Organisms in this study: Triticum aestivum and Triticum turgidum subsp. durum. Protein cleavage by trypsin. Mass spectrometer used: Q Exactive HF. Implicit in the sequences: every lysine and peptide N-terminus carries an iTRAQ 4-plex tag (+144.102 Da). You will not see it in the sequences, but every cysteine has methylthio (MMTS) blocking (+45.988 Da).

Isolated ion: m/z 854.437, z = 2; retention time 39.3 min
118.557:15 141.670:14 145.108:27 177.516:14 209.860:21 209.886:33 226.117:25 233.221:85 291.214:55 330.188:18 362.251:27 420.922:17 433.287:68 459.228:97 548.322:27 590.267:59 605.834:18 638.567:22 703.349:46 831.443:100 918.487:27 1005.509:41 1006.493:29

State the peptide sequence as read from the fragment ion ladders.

Neutral mass 1706.859 Da (precursor m/z 854.437, 2+).

We read the y series from the C-terminus, starting from water plus a proton (19.018):
y1 291.214: +272.196 = K(+144.10)
y2 362.251: +71.037 = A
y3 433.287: +71.036 = A
y4 548.322: +115.035 = D
y6 831.443: +283.121 = maybe P + W; order not shown
y7 918.487: +87.044 = S
y8 1005.509: +87.022 = S
Delta mass, final y ion to intact peptide (MH+): 702.36 = a stretch of undetermined residues

b series (read from the N-terminus; start 1.007, a proton):
b2 330.188: +329.181 = maybe A + N, or G + Q, after taking off the terminal +144.10; order not shown
b3 459.228: +129.040 = E
b4 590.267: +131.039 = M
b5 703.349: +113.082 = L/I

Reading, N- to C-terminus: [gap 329.181]EMLSS[gap 283.121]DAAK (unresolved stretches are given as masses). L is written for L/I.

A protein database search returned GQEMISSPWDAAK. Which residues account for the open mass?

The gap of 329.181 is (itraq4)-GQ, calculated 329.182.
The gap of 283.121 is PW, calculated 283.132.
Calculated mass 1706.854 Da; observed 1706.859 Da.

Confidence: 99%
Identified fragments:
m/z 291.21: y1
m/z 362.25: y2
m/z 433.29: y3
m/z 548.32: y4
m/z 831.44: y6
m/z 918.49: y7
m/z 1005.51: y8
m/z 330.19: b2
m/z 459.23: b3
m/z 590.27: b4
m/z 703.35: b5
m/z 145.11: tag ion